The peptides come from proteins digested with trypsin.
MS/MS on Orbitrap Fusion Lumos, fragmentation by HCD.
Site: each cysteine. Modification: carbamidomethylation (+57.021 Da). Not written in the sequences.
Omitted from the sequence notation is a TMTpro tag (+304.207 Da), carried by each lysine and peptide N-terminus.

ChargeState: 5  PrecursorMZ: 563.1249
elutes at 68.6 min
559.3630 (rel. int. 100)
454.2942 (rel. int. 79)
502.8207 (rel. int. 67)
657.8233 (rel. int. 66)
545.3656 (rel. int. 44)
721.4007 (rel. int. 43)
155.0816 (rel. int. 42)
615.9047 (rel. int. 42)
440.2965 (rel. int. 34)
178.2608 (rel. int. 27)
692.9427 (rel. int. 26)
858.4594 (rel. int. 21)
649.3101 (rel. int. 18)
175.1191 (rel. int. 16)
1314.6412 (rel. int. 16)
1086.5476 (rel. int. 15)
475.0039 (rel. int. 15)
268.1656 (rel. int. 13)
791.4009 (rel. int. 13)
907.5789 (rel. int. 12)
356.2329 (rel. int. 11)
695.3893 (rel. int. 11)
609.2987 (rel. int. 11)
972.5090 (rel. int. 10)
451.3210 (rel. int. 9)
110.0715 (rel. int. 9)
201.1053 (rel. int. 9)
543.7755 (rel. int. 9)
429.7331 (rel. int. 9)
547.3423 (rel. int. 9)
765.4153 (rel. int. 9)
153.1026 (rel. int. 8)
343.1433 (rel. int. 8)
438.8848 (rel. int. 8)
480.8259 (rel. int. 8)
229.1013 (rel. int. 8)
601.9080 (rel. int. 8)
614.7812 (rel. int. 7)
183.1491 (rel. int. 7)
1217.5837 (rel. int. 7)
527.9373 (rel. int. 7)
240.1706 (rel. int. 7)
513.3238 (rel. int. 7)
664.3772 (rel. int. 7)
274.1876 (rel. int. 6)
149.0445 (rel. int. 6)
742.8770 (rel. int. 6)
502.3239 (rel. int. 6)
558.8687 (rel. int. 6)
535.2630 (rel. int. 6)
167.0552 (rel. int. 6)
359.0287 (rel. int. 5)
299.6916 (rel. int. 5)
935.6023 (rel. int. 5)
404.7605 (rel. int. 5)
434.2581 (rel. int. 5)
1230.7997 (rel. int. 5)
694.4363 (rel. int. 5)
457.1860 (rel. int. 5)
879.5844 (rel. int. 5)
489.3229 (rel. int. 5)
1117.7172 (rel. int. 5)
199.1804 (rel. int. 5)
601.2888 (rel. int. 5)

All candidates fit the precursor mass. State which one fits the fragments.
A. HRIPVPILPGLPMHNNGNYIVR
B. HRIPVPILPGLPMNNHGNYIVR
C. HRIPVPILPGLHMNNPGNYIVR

B.

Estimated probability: 99%
Ions assigned:
y1: 175.1191
y2: 274.1876
y5: 664.3772
y6: 721.4007
y7: 858.4594
y7 2+: 429.7331
y8: 972.5090
y9: 1086.5476
y9 2+: 543.7755
y10: 1217.5837
y10 2+: 609.2987
y11: 1314.6412
y11 2+: 657.8233
y11 3+: 438.8848
y13 2+: 742.8770
y14 2+: 791.4009
y14 3+: 527.9373
b2 2+: 299.6916
b3 2+: 356.2329
b4 2+: 404.7605
b5: 907.5789
b5 2+: 454.2942
b6 2+: 502.8207
b7: 1117.7172
b7 2+: 559.3630
b8: 1230.7997
b8 2+: 615.9047
b10 2+: 692.9427
y9-NH3 2+: 535.2630
y11-NH3 2+: 649.3101
b3-NH3: 694.4363
a5: 879.5844
int PG: 155.0816
int PM-CO: 201.1053
int PM: 229.1013
int LPG: 268.1656
int PMN: 343.1433
int PMNN: 457.1860
H immonium: 110.0715